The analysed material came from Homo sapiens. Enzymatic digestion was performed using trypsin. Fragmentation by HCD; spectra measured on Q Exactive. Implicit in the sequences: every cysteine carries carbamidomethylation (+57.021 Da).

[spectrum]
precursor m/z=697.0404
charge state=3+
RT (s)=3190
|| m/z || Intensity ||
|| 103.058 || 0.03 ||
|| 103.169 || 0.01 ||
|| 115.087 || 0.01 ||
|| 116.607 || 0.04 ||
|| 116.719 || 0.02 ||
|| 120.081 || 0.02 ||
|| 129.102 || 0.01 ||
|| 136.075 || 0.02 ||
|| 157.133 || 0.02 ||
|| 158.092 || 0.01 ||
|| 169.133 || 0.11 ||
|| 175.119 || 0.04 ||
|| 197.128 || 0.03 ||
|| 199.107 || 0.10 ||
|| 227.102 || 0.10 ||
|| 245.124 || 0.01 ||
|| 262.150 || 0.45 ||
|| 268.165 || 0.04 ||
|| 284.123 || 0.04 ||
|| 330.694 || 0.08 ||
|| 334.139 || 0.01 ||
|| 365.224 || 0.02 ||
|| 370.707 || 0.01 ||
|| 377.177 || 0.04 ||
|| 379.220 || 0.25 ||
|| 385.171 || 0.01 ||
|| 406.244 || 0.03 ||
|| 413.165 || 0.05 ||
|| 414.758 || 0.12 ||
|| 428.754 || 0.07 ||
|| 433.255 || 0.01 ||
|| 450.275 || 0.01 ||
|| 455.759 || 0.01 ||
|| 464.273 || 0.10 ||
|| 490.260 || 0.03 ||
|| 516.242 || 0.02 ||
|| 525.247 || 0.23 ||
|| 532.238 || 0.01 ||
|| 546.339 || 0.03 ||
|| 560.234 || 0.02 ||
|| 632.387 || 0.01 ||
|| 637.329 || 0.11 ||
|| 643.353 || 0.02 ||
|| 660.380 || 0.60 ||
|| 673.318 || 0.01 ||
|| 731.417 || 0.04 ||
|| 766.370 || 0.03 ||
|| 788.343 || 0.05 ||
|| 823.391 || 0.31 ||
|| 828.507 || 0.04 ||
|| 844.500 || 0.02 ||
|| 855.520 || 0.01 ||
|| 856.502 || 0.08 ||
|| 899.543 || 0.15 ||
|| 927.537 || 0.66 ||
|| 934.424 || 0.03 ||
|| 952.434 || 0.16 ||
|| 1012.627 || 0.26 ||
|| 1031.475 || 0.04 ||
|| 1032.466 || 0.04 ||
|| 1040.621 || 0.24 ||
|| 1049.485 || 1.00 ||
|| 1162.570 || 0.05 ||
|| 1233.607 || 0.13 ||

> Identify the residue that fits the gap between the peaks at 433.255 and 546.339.
For a gap of 113.084, the match is leucine or isoleucine (L/I), with residue mass 113.084.

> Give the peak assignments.
175.119 = y1, 262.150 = y2, 377.177 = y3, 490.260 = y4, 637.329 = y5, 766.370 = y6, 823.391 = y7, 952.434 = y8, 1049.485 = y9, 525.247 = y9^2+, 1162.570 = y10, 1233.607 = y11, 433.255 = b3, 546.339 = b4, 660.380 = b5, 330.694 = b5^2+, 379.220 = b6^2+, 856.502 = b7, 428.754 = b7^2+, 927.537 = b8, 464.273 = b8^2+, 1040.621 = b9, 158.092 = y1-NH3, 245.124 = y2-NH3, 934.424 = y8-H2O, 1031.475 = y9-H2O, 1032.466 = y9-NH3, 516.242 = y9-H2O^2+, 643.353 = b5-NH3, 370.707 = b6-NH3^2+, 455.759 = b8-NH3^2+, 632.387 = a5, 828.507 = a7, 899.543 = a8, 1012.627 = a9, 169.133 = internal PV-CO, 197.128 = internal PV, 199.107 = internal PE-CO, 227.102 = internal PE, 268.165 = internal PVA, 284.123 = internal PEG, 334.139 = internal GQ[Deamidated]F, 413.165 = internal PEGQ[Deamidated], 560.234 = internal PEGQ[Deamidated]F, 673.318 = internal PEGQ[Deamidated]FI, 120.081 = Imm-F, 136.075 = Imm-Y

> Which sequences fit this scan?
YRILNPVAIPEGQ[Deamidated]FIDSR
Posterior probability: 0.99

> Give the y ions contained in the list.
y1, y2, y3, y4, y5, y6, y7, y8, y9, y10 and y11.